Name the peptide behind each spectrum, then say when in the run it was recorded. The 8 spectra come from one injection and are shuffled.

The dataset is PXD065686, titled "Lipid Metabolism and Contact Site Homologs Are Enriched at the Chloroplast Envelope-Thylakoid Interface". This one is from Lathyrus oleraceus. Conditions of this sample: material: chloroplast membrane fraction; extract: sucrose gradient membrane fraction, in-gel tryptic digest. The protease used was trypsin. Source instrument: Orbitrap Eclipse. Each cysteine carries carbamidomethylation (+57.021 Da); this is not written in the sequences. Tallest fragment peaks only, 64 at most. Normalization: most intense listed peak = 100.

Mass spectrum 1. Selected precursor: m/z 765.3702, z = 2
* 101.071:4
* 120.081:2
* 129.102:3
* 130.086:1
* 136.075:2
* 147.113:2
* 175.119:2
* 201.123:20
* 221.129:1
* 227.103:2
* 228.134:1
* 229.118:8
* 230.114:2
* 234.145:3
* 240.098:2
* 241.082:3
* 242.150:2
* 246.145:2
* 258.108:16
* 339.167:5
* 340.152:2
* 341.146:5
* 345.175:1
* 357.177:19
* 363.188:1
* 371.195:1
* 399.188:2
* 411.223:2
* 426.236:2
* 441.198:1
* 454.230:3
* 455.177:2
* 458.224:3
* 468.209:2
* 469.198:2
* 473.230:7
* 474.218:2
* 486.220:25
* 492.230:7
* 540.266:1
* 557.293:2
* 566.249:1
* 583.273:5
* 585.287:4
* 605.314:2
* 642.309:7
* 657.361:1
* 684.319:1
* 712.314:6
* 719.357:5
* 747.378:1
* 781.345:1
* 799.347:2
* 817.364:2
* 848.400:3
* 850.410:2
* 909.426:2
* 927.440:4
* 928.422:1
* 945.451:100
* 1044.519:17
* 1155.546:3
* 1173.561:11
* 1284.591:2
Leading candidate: DLQEVPENIEESK (confidence 99%)
Identified fragments: imm(Q) at 101.071, y1-H2O+ at 129.102, y1-NH3+ at 130.086, y1+ at 147.113, a2+ at 201.123, int PE at 227.103, int NI at 228.134, b2+ at 229.118, int QE-CO at 230.114, y2+ at 234.145, int QE-H2O at 240.098, int LQ at 242.150, int QE at 258.108, b3-H2O+ at 339.167, b3-NH3+ at 340.152, int PEN at 341.146, y3-H2O+ at 345.175, b3+ at 357.177, y3+ at 363.188, int LQE at 371.195, int QEVP at 454.230, a4+ at 458.224, b4-H2O+ at 468.209, b4-NH3+ at 469.198, y8++ at 473.230, y4-H2O+ at 474.218, b4+ at 486.220, y4+ at 492.230, a5+ at 557.293, int PENIE at 583.273, b5+ at 585.287, y5+ at 605.314, y11-H2O++ at 642.309, int PENIEE at 712.314, y6+ at 719.357, y7+ at 848.400, y8-H2O+ at 927.440, y8-NH3+ at 928.422, y8+ at 945.451, y9+ at 1044.519, y10-H2O+ at 1155.546, y10+ at 1173.561, y11-NH3+ at 1284.591
Elution time: 55.2 minutes

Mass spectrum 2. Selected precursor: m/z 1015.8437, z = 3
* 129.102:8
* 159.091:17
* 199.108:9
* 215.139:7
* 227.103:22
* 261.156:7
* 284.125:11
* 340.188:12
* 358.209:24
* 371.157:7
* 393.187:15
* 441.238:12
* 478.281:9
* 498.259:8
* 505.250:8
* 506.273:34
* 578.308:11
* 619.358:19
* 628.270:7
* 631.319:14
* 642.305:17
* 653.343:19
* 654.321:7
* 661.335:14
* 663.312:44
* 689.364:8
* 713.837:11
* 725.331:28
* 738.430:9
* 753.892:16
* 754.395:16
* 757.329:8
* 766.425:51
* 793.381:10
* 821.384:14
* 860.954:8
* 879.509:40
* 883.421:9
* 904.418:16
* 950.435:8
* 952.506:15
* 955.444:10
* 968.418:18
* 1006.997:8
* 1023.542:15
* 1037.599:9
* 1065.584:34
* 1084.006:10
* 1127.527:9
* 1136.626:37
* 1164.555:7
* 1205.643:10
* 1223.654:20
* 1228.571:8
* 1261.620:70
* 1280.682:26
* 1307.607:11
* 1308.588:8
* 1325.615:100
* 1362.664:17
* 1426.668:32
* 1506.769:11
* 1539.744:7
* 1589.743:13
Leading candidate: IPSHALFLWASGPELTPTLEQDHM(+15.99)PNK (confidence 99%)
Identified fragments: y1-H2O+ at 129.102, imm(W) at 159.091, int TP at 199.108, int LT at 215.139, int PE at 227.103, y2+ at 261.156, int GPE at 284.125, int PEL at 340.188, y3+ at 358.209, int SGPE at 371.157, int PSHA at 393.187, int PELT at 441.238, a5+ at 478.281, y4+ at 505.250, b5+ at 506.273, y5-CH4SO+ at 578.308, b6+ at 619.358, y5+ at 642.305, int PSHALF at 653.343, y11++ at 663.312, b13++ at 689.364, y12++ at 713.837, a7+ at 738.430, b14++ at 753.892, b14++ iso1 at 754.395, y6+ at 757.329, b7+ at 766.425, b16++ at 860.954, b8+ at 879.509, y15++ at 883.421, y8-CH4SO+ at 950.435, y17++ at 955.444, a9+ at 1037.599, b9+ at 1065.584, y19++ at 1084.006, y9+ at 1127.527, b10+ at 1136.626, b11-H2O+ at 1205.643, b11+ at 1223.654, y10+ at 1228.571, y22-H2O++ at 1261.620, b12+ at 1280.682, y11-H2O+ at 1307.607, y11-NH3+ at 1308.588, y11+ at 1325.615, y12-CH4SO+ at 1362.664, y12+ at 1426.668, b14+ at 1506.769, y13+ at 1539.744
Elution time: 89.2 minutes

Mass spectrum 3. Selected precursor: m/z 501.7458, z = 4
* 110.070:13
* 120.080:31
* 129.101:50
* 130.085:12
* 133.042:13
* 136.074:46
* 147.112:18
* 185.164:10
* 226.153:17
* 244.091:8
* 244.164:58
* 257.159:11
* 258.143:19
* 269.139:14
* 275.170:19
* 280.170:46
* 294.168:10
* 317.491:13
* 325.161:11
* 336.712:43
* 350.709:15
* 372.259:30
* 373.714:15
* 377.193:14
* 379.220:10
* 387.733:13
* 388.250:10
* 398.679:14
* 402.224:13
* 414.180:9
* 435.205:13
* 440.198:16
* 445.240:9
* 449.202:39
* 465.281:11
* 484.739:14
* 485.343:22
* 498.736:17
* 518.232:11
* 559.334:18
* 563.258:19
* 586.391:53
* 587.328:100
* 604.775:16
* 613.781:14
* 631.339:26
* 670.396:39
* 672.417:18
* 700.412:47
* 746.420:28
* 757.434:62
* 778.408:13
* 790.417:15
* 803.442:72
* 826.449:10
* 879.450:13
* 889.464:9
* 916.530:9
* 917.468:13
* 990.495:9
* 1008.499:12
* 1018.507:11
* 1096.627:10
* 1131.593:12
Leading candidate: HSGRPGGM(+15.99)TVETFDQLQK (confidence 99%)
Identified fragments: imm(H) at 110.070, imm(F) at 120.080, y1-H2O+ at 129.101, y1-NH3+ at 130.085, y1+ at 147.112, y2-H2O+ at 257.159, y2-NH3+ at 258.143, y2+ at 275.170, b7++ at 325.161, y3+ at 388.250, b8++ at 398.679, b9-H2O++ at 440.198, b9++ at 449.202, b10++ at 498.736, b11++ at 563.258, b12-H2O++ at 604.775, b12++ at 613.781, y5+ at 631.339, y6+ at 778.408, y7+ at 879.450, y8-H2O+ at 990.495, y8+ at 1008.499
Further peaks fit a co-eluting peptide: YGRPLLGCTIKPK (3+, m/z 501.62): y2+ at 244.164, y3+ at 372.259, b3+ at 377.193, y4+ at 485.343, y5+ at 586.391, b5+ at 587.328, b6+ at 700.412, y6+ at 746.420, b7+ at 757.434, y7+ at 803.442, y8+ at 916.530, b8+ at 917.468, b9+ at 1018.507, b10+ at 1131.593
Elution time: 34.6 minutes

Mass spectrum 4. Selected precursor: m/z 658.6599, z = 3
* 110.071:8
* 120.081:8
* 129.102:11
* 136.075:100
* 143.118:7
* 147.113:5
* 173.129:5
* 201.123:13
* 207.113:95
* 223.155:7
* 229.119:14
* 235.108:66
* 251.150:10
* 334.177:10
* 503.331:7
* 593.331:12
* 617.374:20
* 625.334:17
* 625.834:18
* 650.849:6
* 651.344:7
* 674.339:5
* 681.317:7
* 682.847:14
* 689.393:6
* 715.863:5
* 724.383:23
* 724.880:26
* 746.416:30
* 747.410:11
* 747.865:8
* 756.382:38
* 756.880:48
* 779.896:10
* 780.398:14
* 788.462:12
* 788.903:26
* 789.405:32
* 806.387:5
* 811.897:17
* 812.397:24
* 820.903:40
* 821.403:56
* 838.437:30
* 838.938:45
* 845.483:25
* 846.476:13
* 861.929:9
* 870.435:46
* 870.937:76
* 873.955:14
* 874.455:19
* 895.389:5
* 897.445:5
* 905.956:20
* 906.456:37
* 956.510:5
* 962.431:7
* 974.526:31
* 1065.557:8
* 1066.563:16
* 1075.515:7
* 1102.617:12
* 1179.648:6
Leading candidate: YAVEFDM(+15.99)KEVENSLRK (confidence 99%)
Identified fragments: imm(F) at 120.081, y1-H2O+ at 129.102, imm(Y) at 136.075, y1+ at 147.113, int SL-CO at 173.129, int SL at 201.123, a2+ at 207.113, int VE at 229.119, b2+ at 235.108, b3+ at 334.177, y4+ at 503.331, y10-CH4SO++ at 593.331, y5+ at 617.374, y10++ at 625.334, y10++ iso1 at 625.834, y11-CH4SO++ at 650.849, y11-NH3++ at 674.339, y11++ at 682.847, y12-CH4SO++ at 724.383, y12-CH4SO++ iso1 at 724.880, y6+ at 746.416, y12-NH3++ at 747.865, y12++ at 756.382, y12++ iso1 at 756.880, y13-CH4SO++ at 788.903, y13-CH4SO++ iso1 at 789.405, y13-H2O++ at 811.897, y13-NH3++ at 812.397, y13++ at 820.903, y13++ iso1 at 821.403, y14-CH4SO++ at 838.437, y14-CH4SO++ iso1 at 838.938, y7+ at 845.483, y14-NH3++ at 861.929, y14++ at 870.435, y14++ iso1 at 870.937, y15-CH4SO++ at 873.955, y15-CH4SO++ iso1 at 874.455, y15-NH3++ at 897.445, y15++ at 905.956, y15++ iso1 at 906.456, y8-H2O+ at 956.510, y8+ at 974.526, y9+ at 1102.617
Elution time: 57.8 minutes

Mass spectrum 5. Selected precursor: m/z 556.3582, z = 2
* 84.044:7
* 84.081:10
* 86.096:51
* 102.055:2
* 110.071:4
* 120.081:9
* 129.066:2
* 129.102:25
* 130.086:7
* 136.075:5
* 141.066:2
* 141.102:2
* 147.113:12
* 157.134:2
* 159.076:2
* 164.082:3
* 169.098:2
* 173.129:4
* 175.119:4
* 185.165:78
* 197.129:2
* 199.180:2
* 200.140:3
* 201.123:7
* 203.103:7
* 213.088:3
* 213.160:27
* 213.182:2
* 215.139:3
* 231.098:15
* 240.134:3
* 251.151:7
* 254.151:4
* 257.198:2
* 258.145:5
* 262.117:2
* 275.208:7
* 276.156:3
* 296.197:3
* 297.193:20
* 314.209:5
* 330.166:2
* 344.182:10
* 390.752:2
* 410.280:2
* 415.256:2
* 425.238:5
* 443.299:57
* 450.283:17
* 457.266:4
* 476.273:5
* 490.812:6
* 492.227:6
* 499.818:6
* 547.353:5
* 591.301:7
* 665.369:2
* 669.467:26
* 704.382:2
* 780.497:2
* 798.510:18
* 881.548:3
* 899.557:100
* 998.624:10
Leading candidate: IVTEILPAKK (confidence 99%)
Identified fragments: imm(E-H2O) at 84.044, imm(K-NH3) at 84.081, imm(L/I) at 86.096, imm(E) at 102.055, y1-H2O+ at 129.102, y1-NH3+ at 130.086, int PA-CO at 141.102, y1+ at 147.113, int PA at 169.098, int VT-CO at 173.129, a2+ at 185.165, int AK at 200.140, int VT at 201.123, int TE-CO at 203.103, int TE-H2O at 213.088, b2+ at 213.160, int TE at 231.098, y2-H2O+ at 257.198, y2+ at 275.208, b3-H2O+ at 296.197, int PAK at 297.193, b3+ at 314.209, int VTE at 330.166, int TEI at 344.182, y7-H2O++ at 390.752, int LPAK at 410.280, b4-H2O+ at 425.238, y4+ at 443.299, y8++ at 450.283, int TEIL at 457.266, y9-H2O++ at 490.812, y9++ at 499.818, precursor-H2O++ at 547.353, y6+ at 669.467, y7-H2O+ at 780.497, y7+ at 798.510, y8-H2O+ at 881.548, y8+ at 899.557, y9+ at 998.624
Elution time: 35.1 minutes

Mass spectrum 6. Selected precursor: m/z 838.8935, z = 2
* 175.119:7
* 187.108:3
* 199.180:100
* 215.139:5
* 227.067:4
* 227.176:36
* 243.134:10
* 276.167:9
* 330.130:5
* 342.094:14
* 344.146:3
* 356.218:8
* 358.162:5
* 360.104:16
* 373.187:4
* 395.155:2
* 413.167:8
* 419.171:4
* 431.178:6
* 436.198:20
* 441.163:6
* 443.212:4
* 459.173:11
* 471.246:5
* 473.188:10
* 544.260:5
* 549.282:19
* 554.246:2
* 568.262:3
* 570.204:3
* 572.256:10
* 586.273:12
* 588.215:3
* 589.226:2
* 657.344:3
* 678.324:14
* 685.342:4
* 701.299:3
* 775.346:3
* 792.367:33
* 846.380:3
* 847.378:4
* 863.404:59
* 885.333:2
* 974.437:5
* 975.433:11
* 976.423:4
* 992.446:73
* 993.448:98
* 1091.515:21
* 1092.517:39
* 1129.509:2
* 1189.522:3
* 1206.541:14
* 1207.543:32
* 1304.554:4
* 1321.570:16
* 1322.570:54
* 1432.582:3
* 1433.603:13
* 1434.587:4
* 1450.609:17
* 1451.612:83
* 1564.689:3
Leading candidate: IIEDDVEANELCTR (confidence 99%)
Identified fragments: y1+ at 175.119, a2+ at 199.180, int IE-CO at 215.139, b2+ at 227.176, int IE at 243.134, y2+ at 276.167, int DDV at 330.130, int EDD-H2O at 342.094, int DVE at 344.146, b3+ at 356.218, int IED at 358.162, int EDD at 360.104, y3-NH3+ at 419.171, y3+ at 436.198, int EDDV at 459.173, b4+ at 471.246, int IEDD at 473.188, y4+ at 549.282, b5-H2O+ at 568.262, b5+ at 586.273, a6+ at 657.344, y5+ at 678.324, b6+ at 685.342, y6-NH3+ at 775.346, y6+ at 792.367, y7-NH3+ at 846.380, y7+ at 863.404, y8-H2O+ at 974.437, y8+ at 992.446, y9+ at 1091.515, y10-NH3+ at 1189.522, y10+ at 1206.541, y11-NH3+ at 1304.554, y11+ at 1321.570, y12+ at 1450.609
Elution time: 55.8 minutes

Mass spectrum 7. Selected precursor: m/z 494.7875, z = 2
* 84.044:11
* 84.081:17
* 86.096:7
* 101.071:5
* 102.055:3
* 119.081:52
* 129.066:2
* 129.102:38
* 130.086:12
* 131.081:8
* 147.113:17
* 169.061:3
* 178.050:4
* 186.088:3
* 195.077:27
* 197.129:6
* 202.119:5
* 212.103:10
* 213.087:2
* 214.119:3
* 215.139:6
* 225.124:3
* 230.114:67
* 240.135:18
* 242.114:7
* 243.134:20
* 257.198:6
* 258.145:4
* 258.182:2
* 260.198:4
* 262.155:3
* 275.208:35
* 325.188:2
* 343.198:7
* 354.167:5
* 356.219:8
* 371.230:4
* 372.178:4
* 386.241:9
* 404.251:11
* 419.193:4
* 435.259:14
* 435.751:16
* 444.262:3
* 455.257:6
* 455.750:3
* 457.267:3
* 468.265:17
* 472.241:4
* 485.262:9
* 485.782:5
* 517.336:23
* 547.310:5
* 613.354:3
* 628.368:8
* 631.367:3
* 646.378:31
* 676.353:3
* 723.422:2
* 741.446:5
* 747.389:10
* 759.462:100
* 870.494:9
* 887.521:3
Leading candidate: TQLELEKK (confidence 99%)
Identified fragments: imm(E-H2O) at 84.044, imm(K-NH3) at 84.081, imm(L/I) at 86.096, imm(Q) at 101.071, imm(E) at 102.055, y1-H2O+ at 129.102, y1-NH3+ at 130.086, y1+ at 147.113, a2+ at 202.119, b2-H2O+ at 212.103, b2-NH3+ at 213.087, int LE-CO at 215.139, int LE-H2O at 225.124, b2+ at 230.114, int EK-H2O at 240.135, int LE at 243.134, y2-H2O+ at 257.198, int EK at 258.145, y2-NH3+ at 258.182, y2+ at 275.208, b3-H2O+ at 325.188, b3+ at 343.198, int ELE-H2O at 354.167, int LEL at 356.219, y6-H2O++ at 371.230, int ELE at 372.178, y3-H2O+ at 386.241, y3+ at 404.251, y7-H2O++ at 435.259, y7-NH3++ at 435.751, y7++ at 444.262, b4+ at 472.241, int LELE at 485.262, precursor-H2O++ at 485.782, y4+ at 517.336, y5-H2O+ at 628.368, y5+ at 646.378, y6-H2O+ at 741.446, y6+ at 759.462, y7-NH3+ at 870.494, y7+ at 887.521
Elution time: 15.6 minutes

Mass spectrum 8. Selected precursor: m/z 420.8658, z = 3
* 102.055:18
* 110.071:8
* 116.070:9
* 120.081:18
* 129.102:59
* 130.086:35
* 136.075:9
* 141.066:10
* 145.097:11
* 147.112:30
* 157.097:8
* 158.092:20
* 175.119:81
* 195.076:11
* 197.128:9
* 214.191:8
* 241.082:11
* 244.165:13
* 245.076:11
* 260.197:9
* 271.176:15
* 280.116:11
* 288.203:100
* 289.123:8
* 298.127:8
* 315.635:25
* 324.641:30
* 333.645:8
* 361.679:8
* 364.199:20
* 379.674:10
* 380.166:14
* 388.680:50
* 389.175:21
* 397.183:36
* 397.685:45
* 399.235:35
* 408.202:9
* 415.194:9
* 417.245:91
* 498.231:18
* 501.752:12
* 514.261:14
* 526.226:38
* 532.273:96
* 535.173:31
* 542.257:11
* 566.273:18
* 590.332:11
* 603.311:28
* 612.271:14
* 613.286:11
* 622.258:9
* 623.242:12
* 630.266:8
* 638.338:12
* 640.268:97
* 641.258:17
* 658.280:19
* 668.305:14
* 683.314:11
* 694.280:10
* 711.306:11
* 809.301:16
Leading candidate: EERENADELR (confidence 99%)
Identified fragments: a1+ at 102.055, y1-NH3+ at 158.092, y1+ at 175.119, b2-H2O+ at 241.082, int DE at 245.076, y2-NH3+ at 271.176, y2+ at 288.203, b3-H2O+ at 397.183, y3-H2O+ at 399.235, b3+ at 415.194, y3+ at 417.245, y8++ at 501.752, y4-H2O+ at 514.261, b4-H2O+ at 526.226, y4+ at 532.273, y9++ at 566.273, y5+ at 603.311, b5-H2O+ at 640.268, b5-NH3+ at 641.258, b5+ at 658.280, b6-H2O+ at 711.306
Elution time: 13.4 minutes